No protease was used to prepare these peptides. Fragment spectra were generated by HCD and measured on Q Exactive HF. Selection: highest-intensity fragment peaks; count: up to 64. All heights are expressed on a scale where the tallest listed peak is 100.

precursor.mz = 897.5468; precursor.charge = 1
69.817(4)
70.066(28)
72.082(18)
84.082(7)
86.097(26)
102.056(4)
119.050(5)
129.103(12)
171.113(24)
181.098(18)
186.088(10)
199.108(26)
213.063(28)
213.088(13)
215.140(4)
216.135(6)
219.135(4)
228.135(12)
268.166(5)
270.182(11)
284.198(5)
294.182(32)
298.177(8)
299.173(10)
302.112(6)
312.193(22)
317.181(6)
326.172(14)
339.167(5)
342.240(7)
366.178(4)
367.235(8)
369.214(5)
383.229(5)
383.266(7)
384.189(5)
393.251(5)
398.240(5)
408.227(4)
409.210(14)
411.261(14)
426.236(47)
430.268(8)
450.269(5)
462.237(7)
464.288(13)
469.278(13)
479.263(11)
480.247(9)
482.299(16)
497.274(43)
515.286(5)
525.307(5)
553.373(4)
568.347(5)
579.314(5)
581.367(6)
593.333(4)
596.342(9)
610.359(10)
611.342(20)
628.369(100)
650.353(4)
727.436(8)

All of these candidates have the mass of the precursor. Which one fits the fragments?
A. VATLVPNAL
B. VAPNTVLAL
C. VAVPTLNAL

C, i.e. VAVPTLNAL.

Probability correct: 99%
Ion assignments:
ion	m/z
y3	317.18
y4	430.27
y6	628.37
y7	727.44
b2	171.11
b3	270.18
b4	367.24
b6	581.37
y3-H2O	299.17
y6-H2O	610.36
y6-NH3	611.34
b5-H2O	450.27
a6	553.37
internal AVP	268.17
internal PTL-H2O	294.18
internal VPT	298.18
internal PTL	312.19
internal AVPT	369.21
internal VPTL	411.26
internal PTLN	426.24
internal PTLNA	497.27
Imm-P	70.07
Imm-V	72.08
Imm-L/I	86.10